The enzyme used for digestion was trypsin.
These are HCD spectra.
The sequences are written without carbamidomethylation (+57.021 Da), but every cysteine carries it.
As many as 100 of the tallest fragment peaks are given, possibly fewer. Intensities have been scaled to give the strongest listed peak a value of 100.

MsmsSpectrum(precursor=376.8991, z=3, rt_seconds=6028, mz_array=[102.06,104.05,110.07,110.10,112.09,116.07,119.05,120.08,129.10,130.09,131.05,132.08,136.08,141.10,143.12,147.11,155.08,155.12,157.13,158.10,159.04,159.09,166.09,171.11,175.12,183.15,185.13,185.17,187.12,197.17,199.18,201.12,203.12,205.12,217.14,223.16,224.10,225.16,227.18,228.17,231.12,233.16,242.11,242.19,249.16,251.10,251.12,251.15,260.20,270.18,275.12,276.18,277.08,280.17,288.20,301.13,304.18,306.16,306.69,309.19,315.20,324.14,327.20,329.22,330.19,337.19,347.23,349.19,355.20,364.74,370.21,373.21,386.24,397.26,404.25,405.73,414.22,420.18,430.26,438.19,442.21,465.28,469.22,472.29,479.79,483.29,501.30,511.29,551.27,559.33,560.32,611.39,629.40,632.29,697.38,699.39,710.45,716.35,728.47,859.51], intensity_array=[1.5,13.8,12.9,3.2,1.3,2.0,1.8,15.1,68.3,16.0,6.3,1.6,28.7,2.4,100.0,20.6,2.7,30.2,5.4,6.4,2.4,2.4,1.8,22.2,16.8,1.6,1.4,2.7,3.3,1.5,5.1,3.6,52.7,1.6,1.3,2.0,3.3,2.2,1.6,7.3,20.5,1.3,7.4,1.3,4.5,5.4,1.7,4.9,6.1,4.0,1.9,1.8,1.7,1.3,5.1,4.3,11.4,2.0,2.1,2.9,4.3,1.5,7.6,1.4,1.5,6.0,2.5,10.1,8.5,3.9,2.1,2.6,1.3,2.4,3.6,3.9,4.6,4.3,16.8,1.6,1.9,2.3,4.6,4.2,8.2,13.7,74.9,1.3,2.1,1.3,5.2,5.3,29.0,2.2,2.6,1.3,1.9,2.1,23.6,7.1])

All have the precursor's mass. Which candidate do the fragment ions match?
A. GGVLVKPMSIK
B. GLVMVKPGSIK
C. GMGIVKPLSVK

B

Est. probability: 99%
Fragment annotation: 143.12 [a2], 501.30 [y5], 129.10 [y1-H2O], 203.12 [int(VM-CO)], 629.40 [y6], 728.47 [y7], 171.11 [b2], 147.11 [y1], 231.12 [int(VM)], 430.26 [y8²⁺], 130.09 [y1-NH3], 104.05 [imm M], 483.29 [y5-H2O], 355.20 [int(PGSI)], 479.79 [y9²⁺], 242.11 [int(PGS)], 228.17 [int(VK)], 859.51 [y8], 260.20 [y2], 611.39 [y6-H2O], 315.20 [y6²⁺], 270.18 [b3], 364.74 [y7²⁺], 404.25 [y4], 224.10 [int(PGS-H2O)], 155.08 [int(PG)], 347.23 [y3], 370.21 [int(KPGS)], 306.69 [y6-NH3²⁺], 710.45 [y7-H2O], 330.19 [int(VMV)], 329.22 [y3-H2O], 386.24 [y4-H2O], 242.19 [a3]